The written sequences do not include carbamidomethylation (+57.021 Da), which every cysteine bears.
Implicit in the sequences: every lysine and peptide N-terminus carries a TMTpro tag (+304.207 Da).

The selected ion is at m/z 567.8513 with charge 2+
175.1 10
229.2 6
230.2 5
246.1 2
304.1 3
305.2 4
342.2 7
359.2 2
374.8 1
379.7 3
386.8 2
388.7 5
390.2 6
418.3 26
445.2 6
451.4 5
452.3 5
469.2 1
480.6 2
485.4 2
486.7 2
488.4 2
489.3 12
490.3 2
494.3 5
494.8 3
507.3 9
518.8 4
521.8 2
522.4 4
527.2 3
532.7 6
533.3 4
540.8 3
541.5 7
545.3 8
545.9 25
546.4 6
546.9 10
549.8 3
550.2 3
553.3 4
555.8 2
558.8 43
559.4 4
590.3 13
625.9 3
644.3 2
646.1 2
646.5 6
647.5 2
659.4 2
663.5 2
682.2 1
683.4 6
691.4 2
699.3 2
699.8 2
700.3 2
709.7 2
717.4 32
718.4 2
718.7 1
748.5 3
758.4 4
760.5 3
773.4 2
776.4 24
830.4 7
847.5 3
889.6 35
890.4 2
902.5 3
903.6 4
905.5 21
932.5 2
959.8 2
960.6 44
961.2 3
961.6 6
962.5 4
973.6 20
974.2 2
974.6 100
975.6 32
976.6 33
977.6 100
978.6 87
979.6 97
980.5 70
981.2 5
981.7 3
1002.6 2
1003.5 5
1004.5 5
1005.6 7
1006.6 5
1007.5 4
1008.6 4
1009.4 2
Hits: {"LATWLAR": "99%"}
PTMs: only the fixed ones | Molecular formula: C47[13C]7H88N12[15N]2O12 | Calculated monoisotopic mass: 1133.6882 Da | Precursor error: -0.1 ppm | Neutral mass: 1133.688 Da | Residues whose order the peaks leave open: none
Fragment matches: 175.1 y1+ | 229.2 y2-NH3+ | 246.1 y2+ | 342.2 y3-NH3+ | 359.2 y3+ | 390.2 a1+ | 418.3 b1+ | 489.3 b2+ | 490.3 b2+ isotope | 545.3 y4+ | 558.8 prec-H2O++ | 590.3 b3+ | 717.4 y6+ | 718.4 y6+ isotope | 748.5 a4+ | 758.4 b4-H2O+ | 776.4 b4+ | 889.6 b5+ | 890.4 b5+ isotope | 960.6 b6+

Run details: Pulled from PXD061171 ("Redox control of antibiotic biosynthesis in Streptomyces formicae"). The origin of the sample is Streptomyces formicae. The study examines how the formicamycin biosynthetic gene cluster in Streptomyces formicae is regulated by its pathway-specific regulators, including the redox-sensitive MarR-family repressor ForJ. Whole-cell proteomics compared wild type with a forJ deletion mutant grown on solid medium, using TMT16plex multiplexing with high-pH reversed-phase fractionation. Recorded for this sample: material: whole-cell biomass; medium: SFM agar; time: 5 days growth. The digest was prepared with trypsin. Instrument used: Orbitrap Eclipse. Fragmentation used: CID. Fragments were measured at unit resolution, so match them within 0.5 m/z.